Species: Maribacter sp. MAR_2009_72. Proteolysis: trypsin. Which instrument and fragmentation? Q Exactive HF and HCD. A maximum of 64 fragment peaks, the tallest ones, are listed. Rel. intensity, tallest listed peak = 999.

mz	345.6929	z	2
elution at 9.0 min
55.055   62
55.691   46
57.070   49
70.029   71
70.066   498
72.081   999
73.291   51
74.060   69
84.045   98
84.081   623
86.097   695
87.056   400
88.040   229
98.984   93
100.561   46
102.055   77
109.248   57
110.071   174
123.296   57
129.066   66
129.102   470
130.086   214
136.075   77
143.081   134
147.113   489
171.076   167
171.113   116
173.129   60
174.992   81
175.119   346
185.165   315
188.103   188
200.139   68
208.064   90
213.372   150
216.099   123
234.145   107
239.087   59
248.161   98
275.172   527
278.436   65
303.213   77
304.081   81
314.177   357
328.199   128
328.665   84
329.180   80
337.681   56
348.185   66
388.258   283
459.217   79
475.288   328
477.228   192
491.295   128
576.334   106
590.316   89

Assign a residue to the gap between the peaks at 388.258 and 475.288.
Subtraction gives 87.030, which matches the residue mass of serine (S) (87.032).

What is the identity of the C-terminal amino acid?
Residue: lysine (K).

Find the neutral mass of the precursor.
689.371 Da; that is (m/z − 1.00728) times 2.

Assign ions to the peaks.
74.06 = immonium T | 84.08 = immonium K-NH3 | 86.10 = immonium L/I | 87.06 = a1 | 129.10 = y1-H2O | 130.09 = y1-NH3 | 147.11 = y1 | 188.10 = a2 | 200.14 = y2-H2O | 216.10 = b2 | 275.17 = y3 | 329.18 = internal-SIGA | 388.26 = y4 | 475.29 = y5 | 576.33 = y6

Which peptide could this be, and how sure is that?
{"NTSIGAK": "firm"}

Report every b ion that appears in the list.
b2.

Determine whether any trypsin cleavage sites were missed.
No site was missed.